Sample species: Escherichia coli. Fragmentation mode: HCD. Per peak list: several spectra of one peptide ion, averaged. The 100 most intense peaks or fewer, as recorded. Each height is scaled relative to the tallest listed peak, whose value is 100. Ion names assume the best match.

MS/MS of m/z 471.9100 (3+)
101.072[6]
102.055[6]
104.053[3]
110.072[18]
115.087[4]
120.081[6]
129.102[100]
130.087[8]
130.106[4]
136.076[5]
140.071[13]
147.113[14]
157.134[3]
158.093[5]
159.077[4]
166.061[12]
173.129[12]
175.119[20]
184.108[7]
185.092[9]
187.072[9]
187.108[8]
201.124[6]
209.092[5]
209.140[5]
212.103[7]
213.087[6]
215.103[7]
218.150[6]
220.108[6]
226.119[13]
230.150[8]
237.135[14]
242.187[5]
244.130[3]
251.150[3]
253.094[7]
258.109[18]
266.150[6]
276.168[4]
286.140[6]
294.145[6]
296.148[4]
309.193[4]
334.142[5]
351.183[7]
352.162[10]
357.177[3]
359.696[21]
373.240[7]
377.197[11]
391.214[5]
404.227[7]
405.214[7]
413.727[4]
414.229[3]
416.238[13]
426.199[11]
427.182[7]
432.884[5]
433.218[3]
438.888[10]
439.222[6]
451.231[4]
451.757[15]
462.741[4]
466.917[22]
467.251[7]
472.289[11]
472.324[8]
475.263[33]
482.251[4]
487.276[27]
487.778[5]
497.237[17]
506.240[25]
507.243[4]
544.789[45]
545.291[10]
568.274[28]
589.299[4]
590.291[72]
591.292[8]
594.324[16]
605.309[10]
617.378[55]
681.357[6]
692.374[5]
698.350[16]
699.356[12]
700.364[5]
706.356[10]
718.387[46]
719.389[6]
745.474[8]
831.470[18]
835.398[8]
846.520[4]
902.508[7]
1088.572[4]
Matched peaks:
506.240: y4+
175.119: y1+
110.072: imm(H)
237.135: b2+
226.119: b4++
377.197: y3+
706.356: y6+
605.309: y5+
438.888: y11+++
352.162: b3+
835.398: y7+
405.214: b7++
439.222: y11+++ 13C
102.055: imm(E)
158.093: y1-NH3+
209.140: a2+
507.243: y4+ 13C
482.251: y8++
451.231: b4+
589.299: y10++
104.053: imm(M)
Suggested sequence: VHDVKETVEAMR - 99%
Calculated monoisotopic mass: 1412.7082 Da | Explained intensity: 17% | Order not fixed by the main ion series: A10-M11